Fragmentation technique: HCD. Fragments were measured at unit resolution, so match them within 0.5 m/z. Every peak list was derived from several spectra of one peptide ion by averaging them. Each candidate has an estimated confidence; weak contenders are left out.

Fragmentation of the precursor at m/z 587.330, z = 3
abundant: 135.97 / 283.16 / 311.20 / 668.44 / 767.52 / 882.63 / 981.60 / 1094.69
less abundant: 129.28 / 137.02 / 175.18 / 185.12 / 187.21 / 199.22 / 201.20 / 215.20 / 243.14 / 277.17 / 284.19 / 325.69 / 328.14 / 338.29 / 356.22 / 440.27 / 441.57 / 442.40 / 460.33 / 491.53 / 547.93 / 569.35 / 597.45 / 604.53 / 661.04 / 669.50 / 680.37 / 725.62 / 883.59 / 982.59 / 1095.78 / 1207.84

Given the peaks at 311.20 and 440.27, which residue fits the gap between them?
The step is 129.07; glutamate (E) has residue mass 129.04 and matches it.

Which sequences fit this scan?
YFEIILVDVAHTAIR - near certain, 99%

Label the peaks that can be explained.
175.18 y1 | 460.33 y4 | 597.45 y5 | 668.44 y6 | 767.52 y7 | 882.63 y8 | 981.60 y9 | 491.53 y9++ | 328.14 y9+++ | 1094.69 y10 | 547.93 y10++ | 1207.84 y11 | 604.53 y11++ | 661.04 y12++ | 725.62 y13++ | 311.20 b2 | 440.27 b3 | 277.17 b4++ | 325.69 y6-H2O++ | 283.16 a2 | 135.97 imm(Y) | 669.50 y6 isotope | 883.59 y8 isotope | 982.59 y9 isotope | 1095.78 y10 isotope

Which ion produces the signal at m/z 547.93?
Ion: y10++. m/z: 547.93. Corresponds to the last 10 residues (LVDVAHTAIR), charge 2+.

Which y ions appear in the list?
y1, y4, y5, y6, y7, y8, y9, y10, y11, y12 and y13.

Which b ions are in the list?
b2, b3 and b4.